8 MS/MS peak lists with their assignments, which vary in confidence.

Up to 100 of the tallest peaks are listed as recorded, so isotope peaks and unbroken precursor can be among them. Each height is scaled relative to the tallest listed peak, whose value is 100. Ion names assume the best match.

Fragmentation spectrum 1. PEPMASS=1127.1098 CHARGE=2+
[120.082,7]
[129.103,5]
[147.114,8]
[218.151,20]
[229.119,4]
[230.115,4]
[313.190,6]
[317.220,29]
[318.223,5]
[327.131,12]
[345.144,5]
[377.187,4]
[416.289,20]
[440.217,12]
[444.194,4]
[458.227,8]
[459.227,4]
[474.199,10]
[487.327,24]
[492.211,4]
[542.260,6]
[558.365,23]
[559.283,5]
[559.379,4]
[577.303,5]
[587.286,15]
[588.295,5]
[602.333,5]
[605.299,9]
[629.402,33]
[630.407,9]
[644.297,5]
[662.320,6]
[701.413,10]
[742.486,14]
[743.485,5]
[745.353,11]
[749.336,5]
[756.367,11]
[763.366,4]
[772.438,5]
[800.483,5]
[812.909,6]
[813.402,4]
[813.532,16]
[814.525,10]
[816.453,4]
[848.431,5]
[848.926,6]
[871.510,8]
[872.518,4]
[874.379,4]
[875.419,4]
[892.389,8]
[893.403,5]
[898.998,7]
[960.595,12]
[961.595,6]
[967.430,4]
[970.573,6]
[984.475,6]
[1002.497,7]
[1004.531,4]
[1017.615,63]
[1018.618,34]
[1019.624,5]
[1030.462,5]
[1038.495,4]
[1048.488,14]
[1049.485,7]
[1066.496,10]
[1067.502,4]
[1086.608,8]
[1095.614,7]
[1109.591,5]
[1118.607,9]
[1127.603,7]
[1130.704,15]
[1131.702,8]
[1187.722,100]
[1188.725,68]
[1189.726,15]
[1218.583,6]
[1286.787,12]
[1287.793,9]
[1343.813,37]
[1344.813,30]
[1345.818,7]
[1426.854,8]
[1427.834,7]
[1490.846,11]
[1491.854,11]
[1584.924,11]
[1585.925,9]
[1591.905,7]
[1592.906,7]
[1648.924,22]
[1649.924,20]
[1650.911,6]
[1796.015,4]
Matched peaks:
- 147.114: y1 +K
- 218.151: y2 +A
- 317.220: y3 +V
- 416.289: y4 +V
- 487.327: y5 +A
- 558.365: y6 +A
- 629.402: y7 +A
- 742.486: y8 +I
- 813.532: y9 +A
- 960.595: y10 +F
- 1017.615: y11 +G
- 1130.704: y12 +L
- 1187.722: y13 +G
- 1286.787: y14 +V
- 1343.813: y15 +G
- 1490.846: y16 +M[Oxidation]
- 1591.905: y17 +T
- 1648.924: y18 +G
- 229.119: b2 +LD
- 458.227: b5 +AGT
- 605.299: b6 +F
- 662.320: b7 +G
- 763.366: b8 +T
- 967.430: b10 +M[Oxidation]G
- 1066.496: b11 +V
- 129.103: y1-H2O
- 1426.854: y16-CH4SO
- 1584.924: y18-CH4SO
- 816.453: y18-NH3++
- 1004.531: y22-NH3++
- 440.217: b5-H2O
- 587.286: b6-H2O
- 745.353: b8-H2O
- 892.389: b9-H2O
- 1002.497: b11-CH4SO
- 1048.488: b11-H2O
- 1218.583: b13-H2O
- 577.303: a6
- 1038.495: a11
- 230.115: AGT internal
- 313.190: AAAV internal
- 345.144: DAGT internal
- 377.187: AGTF internal
- 120.082: imm(F)
- 318.223: y3 M+1
- 459.227: b5 M+1
- 630.407: y7 M+1
- 743.485: y8 M+1
- 961.595: y10 M+1
- 1018.618: y11 M+1
- 1019.624: y11 M+2
- 1049.485: b11-H2O M+1
- 1067.502: b11 M+1
- 1131.702: y12 M+1
- 1188.725: y13 M+1
- 1189.726: y13 M+2
- 1287.793: y14 M+1
- 1344.813: y15 M+1
- 1345.818: y15 M+2
- 1491.854: y16 M+1
- 1585.925: y18-CH4SO M+1
- 1592.906: y17 M+1
- 1649.924: y18 M+1
Best candidate: LDAGTFGTM[Oxidation]GVGLGFAIAAAVVAK
Reliability: almost certain

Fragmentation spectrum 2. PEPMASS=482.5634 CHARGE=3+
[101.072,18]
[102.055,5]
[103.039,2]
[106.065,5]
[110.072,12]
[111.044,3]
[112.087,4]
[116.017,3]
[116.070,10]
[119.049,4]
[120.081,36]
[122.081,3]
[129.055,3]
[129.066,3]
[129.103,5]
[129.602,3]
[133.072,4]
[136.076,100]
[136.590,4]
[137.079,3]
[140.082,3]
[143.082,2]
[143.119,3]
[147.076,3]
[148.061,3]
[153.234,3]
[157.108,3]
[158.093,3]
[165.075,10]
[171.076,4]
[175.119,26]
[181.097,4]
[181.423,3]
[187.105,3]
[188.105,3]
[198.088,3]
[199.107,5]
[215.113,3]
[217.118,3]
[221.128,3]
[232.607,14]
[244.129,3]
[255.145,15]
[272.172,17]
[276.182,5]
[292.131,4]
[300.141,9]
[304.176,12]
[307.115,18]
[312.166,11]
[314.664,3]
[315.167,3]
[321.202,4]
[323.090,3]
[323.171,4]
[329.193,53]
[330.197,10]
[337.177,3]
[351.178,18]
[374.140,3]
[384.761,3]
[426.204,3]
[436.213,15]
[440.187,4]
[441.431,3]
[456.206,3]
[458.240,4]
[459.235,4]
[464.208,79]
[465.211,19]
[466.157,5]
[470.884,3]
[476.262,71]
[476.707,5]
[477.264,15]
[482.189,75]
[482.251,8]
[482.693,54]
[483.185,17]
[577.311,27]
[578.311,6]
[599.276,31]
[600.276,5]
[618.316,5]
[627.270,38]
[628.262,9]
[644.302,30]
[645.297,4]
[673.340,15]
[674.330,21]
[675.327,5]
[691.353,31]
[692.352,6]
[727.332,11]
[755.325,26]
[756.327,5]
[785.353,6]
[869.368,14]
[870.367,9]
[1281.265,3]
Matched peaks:
- 175.119: y1 +R
- 272.172: y2 +P
- 136.590: y2++
- 329.193: y3 +G
- 476.262: y4 +F
- 577.311: y5 +T
- 691.353: y6 +N
- 645.297: y10++
- 304.176: b2 +RF
- 464.208: b3 +C[Carbamidomethyl]
- 232.607: b3++
- 627.270: b4 +Y
- 755.325: b5 +Q
- 869.368: b6 +N
- 157.108: y1-H2O
- 158.093: y1-NH3
- 255.145: y2-NH3
- 312.166: y3-NH3
- 459.235: y4-NH3
- 673.340: y6-H2O
- 674.330: y6-NH3
- 337.177: y6-H2O++
- 476.707: b7-H2O++
- 276.182: a2
- 436.213: a3
- 599.276: a4
- 727.332: a5
- 292.131: YQ internal
- 101.072: imm(Q)
- 112.087: imm(R-NH3)
- 120.081: imm(F)
- 136.076: imm(Y)
- 137.079: imm(Y) M+1
- 330.197: y3 M+1
- 465.211: b3 M+1
- 477.264: y4 M+1
- 578.311: y5 M+1
- 600.276: a4 M+1
- 692.352: y6 M+1
- 756.327: b5 M+1
- 870.367: b6 M+1
Best candidate: RFC[Carbamidomethyl]YQNTFGPR
Reliability: almost certain

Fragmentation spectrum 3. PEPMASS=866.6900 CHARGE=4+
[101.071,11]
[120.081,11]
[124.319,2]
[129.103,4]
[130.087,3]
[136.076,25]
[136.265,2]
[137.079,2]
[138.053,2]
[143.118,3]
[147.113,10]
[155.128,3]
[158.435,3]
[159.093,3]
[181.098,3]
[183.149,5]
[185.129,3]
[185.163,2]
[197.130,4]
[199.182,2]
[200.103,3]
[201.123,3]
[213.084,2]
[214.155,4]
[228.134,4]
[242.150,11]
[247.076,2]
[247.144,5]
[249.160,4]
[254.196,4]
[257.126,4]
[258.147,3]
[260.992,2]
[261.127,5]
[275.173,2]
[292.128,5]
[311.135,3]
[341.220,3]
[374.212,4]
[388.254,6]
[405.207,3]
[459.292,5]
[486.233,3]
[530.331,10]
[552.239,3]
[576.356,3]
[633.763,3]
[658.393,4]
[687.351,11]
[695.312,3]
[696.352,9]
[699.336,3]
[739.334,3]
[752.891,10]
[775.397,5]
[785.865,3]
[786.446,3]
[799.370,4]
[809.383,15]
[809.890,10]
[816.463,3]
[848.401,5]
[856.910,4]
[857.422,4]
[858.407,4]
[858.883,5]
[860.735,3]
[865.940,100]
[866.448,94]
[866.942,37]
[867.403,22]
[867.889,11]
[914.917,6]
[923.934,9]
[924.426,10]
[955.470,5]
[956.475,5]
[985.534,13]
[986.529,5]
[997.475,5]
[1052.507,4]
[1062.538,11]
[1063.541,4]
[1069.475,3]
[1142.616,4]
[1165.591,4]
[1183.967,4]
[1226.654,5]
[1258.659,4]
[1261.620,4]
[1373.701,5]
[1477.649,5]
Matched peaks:
- 147.113: y1 +K
- 275.173: y2 +Q
- 388.254: y3 +L
- 459.292: y4 +A
- 530.331: y5 +A
- 658.393: y6 +Q
- 786.446: y7 +Q
- 985.534: y9 +AQ
- 242.150: b2 +QL
- 1477.649: b11
- 739.334: b11++
- 923.934: b14++ +QQL
- 1069.475: b16++ +YQ
- 129.103: y1-H2O
- 130.087: y1-NH3
- 258.147: y2-NH3
- 858.883: b13-NH3++
- 914.917: b14-H2O++
- 101.071: a1
- 214.155: a2
- 341.220: VQL internal
- 136.076: imm(Y)
- 137.079: imm(Y) M+1
- 986.529: y9 M+1
Best candidate: QLQEQHYQQYMQQLYQVQLAQQQAALQK at M+1
Reliability: highly likely

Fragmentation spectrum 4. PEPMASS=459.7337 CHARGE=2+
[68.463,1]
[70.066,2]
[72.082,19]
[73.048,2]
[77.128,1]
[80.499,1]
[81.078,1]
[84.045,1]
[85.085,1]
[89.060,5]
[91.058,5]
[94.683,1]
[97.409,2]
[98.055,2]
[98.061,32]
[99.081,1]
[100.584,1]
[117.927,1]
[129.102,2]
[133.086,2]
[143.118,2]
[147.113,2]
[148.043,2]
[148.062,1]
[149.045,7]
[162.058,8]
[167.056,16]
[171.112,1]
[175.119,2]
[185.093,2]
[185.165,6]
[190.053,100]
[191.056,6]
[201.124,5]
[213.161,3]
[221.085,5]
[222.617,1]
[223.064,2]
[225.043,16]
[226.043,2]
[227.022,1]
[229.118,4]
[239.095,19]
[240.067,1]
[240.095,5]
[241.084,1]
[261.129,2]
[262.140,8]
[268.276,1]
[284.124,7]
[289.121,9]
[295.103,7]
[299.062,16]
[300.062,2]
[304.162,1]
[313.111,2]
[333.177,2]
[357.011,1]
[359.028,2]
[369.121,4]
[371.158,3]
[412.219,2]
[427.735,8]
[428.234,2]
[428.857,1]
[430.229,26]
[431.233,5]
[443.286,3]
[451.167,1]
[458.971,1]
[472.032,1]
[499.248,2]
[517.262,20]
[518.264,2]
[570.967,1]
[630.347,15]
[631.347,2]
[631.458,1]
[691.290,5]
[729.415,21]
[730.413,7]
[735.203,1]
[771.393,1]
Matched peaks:
- 147.113: y1 +K
- 262.140: y2 +D
- 333.177: y3 +A
- 430.229: y4 +P
- 517.262: y5 +S
- 630.347: y6 +L
- 729.415: y7 +V
- 190.053: b1 +[Acetyl]-M[Oxidation]
- 289.121: b2 +V
- 129.102: y1-H2O
- 412.219: y4-H2O
- 499.248: y5-H2O
- 162.058: a1
- 261.129: a2
- 427.735: precursor-CH4SO++
- 185.093: SP internal
- 185.165: VL-CO internal
- 201.124: LS internal
- 213.161: VL internal
- 284.124: PAD internal
- 371.158: SPAD internal
- 70.066: imm(P)
- 72.082: imm(V)
- 191.056: b1 M+1
- 428.234: precursor-CH4SO++ M+1
- 431.233: y4 M+1
- 518.264: y5 M+1
- 631.347: y6 M+1
- 730.413: y7 M+1
Best candidate: [Acetyl]-M[Oxidation]VLSPADK
Reliability: almost certain

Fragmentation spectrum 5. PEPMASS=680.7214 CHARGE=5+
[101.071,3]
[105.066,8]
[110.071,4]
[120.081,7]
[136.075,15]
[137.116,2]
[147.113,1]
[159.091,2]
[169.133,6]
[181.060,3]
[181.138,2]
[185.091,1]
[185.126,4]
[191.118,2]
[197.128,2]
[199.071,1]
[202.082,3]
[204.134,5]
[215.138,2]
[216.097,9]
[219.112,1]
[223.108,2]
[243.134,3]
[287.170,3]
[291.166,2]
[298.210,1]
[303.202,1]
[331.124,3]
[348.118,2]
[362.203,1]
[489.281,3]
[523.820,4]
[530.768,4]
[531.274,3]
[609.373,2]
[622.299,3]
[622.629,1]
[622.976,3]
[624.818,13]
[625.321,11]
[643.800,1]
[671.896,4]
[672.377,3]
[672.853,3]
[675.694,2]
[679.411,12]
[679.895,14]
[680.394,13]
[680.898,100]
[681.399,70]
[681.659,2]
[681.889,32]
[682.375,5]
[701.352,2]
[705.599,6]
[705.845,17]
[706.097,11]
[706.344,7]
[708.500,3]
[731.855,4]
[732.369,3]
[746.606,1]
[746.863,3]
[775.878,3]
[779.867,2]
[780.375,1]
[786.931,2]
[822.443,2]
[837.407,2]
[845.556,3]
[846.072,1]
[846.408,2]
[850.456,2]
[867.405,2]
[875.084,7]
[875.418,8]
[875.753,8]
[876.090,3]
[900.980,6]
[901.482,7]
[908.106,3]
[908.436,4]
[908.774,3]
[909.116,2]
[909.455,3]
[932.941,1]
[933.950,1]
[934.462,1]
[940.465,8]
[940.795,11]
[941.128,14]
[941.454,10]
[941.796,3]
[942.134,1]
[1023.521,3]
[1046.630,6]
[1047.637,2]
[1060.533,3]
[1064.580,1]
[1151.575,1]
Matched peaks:
- 147.113: y1 +K
- 204.134: y2 +G
- 291.166: y3 +S
- 362.203: y4 +A
- 731.855: y14++
- 932.941: y18++
- 622.299: y18+++
- 846.072: y24+++
- 875.084: y25+++ +S
- 908.106: y26+++ +V
- 940.465: y27+++ +P
- 216.097: b2 +SQ
- 331.124: b3 +D
- 822.443: y8-NH3
- 199.071: b2-NH3
- 101.071: imm(Q)
- 110.071: imm(H)
- 120.081: imm(F)
- 136.075: imm(Y)
- 622.629: y18+++ M+1
- 846.408: y24+++ M+1
- 875.418: y25+++ M+1
- 875.753: y25+++ M+2
- 876.090: y25+++ M+3
- 908.436: y26+++ M+1
- 908.774: y26+++ M+2
- 909.116: y26+++ M+3
- 940.795: y27+++ M+1
- 941.128: y27+++ M+2
- 941.454: y27+++ M+3
Best candidate: SQDSYPVSPRPFSSPSMSPSHGMNIHNLASGK
Reliability: highly likely

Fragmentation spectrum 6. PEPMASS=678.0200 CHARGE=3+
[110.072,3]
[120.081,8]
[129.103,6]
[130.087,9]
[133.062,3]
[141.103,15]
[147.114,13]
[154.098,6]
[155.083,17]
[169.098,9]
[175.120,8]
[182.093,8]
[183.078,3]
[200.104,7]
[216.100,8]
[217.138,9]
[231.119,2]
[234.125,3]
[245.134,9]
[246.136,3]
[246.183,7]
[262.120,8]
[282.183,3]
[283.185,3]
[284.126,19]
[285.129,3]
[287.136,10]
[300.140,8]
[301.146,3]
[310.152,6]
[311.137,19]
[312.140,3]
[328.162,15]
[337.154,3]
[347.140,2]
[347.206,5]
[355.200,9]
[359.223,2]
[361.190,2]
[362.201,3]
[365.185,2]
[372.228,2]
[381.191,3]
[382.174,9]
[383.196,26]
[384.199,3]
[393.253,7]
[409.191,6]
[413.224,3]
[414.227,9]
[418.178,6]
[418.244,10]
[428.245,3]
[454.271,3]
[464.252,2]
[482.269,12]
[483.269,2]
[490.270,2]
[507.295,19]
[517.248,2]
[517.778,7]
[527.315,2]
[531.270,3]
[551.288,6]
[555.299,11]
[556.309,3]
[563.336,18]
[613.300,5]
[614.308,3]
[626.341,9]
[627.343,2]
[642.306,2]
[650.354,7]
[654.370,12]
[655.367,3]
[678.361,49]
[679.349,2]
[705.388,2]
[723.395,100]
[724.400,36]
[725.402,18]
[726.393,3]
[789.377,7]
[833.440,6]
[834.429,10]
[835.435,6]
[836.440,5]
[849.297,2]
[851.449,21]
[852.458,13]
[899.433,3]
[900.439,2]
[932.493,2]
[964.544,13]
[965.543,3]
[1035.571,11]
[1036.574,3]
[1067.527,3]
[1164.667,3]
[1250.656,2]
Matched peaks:
- 175.120: y1 +R
- 347.206: y3 +TA
- 418.244: y4 +A
- 555.299: y5 +H
- 626.341: y6 +A
- 723.395: y7 +P
- 362.201: y7++
- 851.449: y8 +Q
- 964.544: y9 +I
- 1035.571: y10 +A
- 1250.656: y12 +SQ
- 169.098: b2 +PA
- 551.288: b6
- 650.354: b7 +V
- 1067.527: b11
- 705.388: y7-H2O
- 833.440: y8-H2O
- 834.429: y8-NH3
- 141.103: a2
- 284.126: PGE internal
- 287.136: SQA internal
- 310.152: HAT internal
- 347.140: MSQ internal
- 381.191: AHAT internal
- 383.196: PGEV internal
- 418.178: MSQA internal
- 110.072: imm(H)
- 285.129: PGE internal M+1
- 384.199: PGEV internal M+1
- 627.343: y6 M+1
- 724.400: y7 M+1
- 725.402: y7 M+2
- 835.435: y8-NH3 M+1
- 836.440: y8-NH3 M+2
- 852.458: y8 M+1
- 965.543: y9 M+1
- 1036.574: y10 M+1
Best candidate: PAPGEVVMSQAIQPAHATAR at M+1
Reliability: more likely than not
Not ruled out: PAPGEVVMSQ[Deamidated]AIQPAHATAR (less likely)

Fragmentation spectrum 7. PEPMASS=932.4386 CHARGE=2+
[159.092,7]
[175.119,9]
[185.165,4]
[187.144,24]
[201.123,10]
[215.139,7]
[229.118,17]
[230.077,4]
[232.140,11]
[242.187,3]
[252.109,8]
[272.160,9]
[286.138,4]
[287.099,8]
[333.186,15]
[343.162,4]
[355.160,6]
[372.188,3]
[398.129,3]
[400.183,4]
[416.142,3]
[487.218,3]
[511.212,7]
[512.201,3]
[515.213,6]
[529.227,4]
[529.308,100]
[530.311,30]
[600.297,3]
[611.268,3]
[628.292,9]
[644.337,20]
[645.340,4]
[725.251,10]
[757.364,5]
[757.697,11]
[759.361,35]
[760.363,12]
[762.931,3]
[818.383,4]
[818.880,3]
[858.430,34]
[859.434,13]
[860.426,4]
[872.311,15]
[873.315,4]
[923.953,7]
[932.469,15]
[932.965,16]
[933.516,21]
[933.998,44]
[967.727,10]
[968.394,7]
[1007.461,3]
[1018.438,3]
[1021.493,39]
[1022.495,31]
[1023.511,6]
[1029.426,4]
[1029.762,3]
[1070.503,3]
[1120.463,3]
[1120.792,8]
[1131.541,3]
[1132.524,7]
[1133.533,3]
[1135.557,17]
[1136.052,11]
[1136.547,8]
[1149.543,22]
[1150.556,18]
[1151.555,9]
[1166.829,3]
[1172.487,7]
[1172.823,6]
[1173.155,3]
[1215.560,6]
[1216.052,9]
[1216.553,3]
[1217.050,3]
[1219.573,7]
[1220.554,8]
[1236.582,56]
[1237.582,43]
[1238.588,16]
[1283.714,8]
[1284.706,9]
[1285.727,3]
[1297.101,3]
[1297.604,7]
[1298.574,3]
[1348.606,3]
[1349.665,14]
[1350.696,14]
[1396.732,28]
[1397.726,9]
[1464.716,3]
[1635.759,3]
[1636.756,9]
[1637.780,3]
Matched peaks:
- 175.119: y1 +R
- 232.140: y2 +G
- 333.186: y3 +T
- 529.308: y5 +PV
- 644.337: y6 +D
- 759.361: y7 +D
- 858.430: y8 +V
- 1021.493: y9 +Y
- 1149.543: y10 +Q
- 1236.582: y11 +S
- 1349.665: y12 +L
- 1635.759: y15 +GNN[Deamidated]
- 818.383: y15++
- 229.118: b2 +VE
- 286.138: b3 +G
- 400.183: b4 +N
- 515.213: b5 +N[Deamidated]
- 628.292: b6 +L
- 1220.554: b11
- 1131.541: y10-H2O
- 1132.524: y10-NH3
- 611.268: b6-NH3
- 201.123: a2
- 372.188: a4
- 600.297: a6
- 230.077: NN[Deamidated] internal
- 287.099: GNN[Deamidated] internal
- 343.162: NN[Deamidated]L internal
- 416.142: EGNN[Deamidated] internal
- 530.311: y5 M+1
- 645.340: y6 M+1
- 760.363: y7 M+1
- 818.880: y15++ M+1
- 859.434: y8 M+1
- 1022.495: y9 M+1
- 1133.533: y10-NH3 M+1
- 1150.556: y10 M+1
- 1151.555: y10 M+2
- 1237.582: y11 M+1
- 1238.588: y11 M+2
Best candidate: VEGNN[Deamidated]LSQYVDDPVTGR
Reliability: highly likely
Not ruled out: VEGN[Deamidated]NLSQYVDDPVTGR (less likely)

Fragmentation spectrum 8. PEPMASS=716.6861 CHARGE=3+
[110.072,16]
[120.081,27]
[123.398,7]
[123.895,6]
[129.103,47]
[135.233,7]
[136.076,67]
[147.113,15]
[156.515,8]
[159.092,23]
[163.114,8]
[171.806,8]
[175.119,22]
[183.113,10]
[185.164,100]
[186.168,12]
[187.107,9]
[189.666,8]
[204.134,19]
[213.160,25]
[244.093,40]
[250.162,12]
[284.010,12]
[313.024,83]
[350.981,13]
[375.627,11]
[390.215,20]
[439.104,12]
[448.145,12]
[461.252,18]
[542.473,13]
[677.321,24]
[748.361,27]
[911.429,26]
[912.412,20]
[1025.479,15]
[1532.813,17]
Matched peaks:
- 147.113: y1 +K
- 204.134: y2 +G
- 390.215: y3 +W
- 461.252: y4 +A
- 677.321: y6 +TD
- 748.361: y7 +A
- 911.429: y8 +Y
- 213.160: b2 +VL
- 129.103: y1-H2O
- 187.107: y2-NH3
- 185.164: a2
- 110.072: imm(H)
- 136.076: imm(Y)
- 159.092: imm(W)
- 186.168: a2 M+1
Best candidate: VLSMGHLEEQLYATDAWGK
Reliability: highly likely

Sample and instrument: The sample material stems from Homo sapiens. Digestion protease: trypsin. The technique used to fragment the peptides was HCD.